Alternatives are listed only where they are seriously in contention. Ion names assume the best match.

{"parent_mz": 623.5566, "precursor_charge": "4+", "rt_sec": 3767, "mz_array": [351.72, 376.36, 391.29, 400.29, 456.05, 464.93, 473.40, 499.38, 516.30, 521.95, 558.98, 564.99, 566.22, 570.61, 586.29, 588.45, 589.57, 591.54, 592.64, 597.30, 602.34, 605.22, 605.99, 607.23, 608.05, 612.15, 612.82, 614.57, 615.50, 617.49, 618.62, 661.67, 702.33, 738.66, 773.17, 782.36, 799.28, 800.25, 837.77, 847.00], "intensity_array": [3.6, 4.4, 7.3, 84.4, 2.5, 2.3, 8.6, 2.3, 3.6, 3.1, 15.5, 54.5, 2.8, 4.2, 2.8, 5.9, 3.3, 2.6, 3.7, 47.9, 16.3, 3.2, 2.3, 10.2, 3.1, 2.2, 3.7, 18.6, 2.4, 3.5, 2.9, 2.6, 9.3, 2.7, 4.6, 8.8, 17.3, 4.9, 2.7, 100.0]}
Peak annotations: 605.22 (y5), 702.33 (y6 +P), 799.28 (y7 +P), 400.29 (y7++), 558.98 (y10++ +TSE), 847.00 (b12++), 564.99 (b12+++), 607.23 (y11-H2O++), 597.30 (b3-H2O or b13+++), 782.36 (b11++ or y7-NH3), 800.25 (y7 iso1)
Sequence: (+229.16)-NRDFVHFDDTSEPPTETVR
Chance of being right: 0.99
Alternatives: n/a
Mods: a TMT 6/10/11-plex tag on the N-terminus | Formula: C105[13C]4H164N29[15N]O37 | Theoretical neutral mass: 2490.1978 Da | Error: -0.2 ppm | Cleavages seen: 4 of 18 | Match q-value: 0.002 | Precursor neutral mass: 2490.197 Da | Order taken from the database: N1-D9, T10-E12, T15-R19

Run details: The sample analysed here came from Mus musculus. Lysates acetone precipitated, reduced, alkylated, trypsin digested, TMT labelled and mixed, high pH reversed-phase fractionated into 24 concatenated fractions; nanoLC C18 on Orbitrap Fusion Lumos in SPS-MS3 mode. The digesting enzyme was trypsin. Fragmentation = CID. Low-resolution MS/MS; allow 0.5 m/z on fragment masses.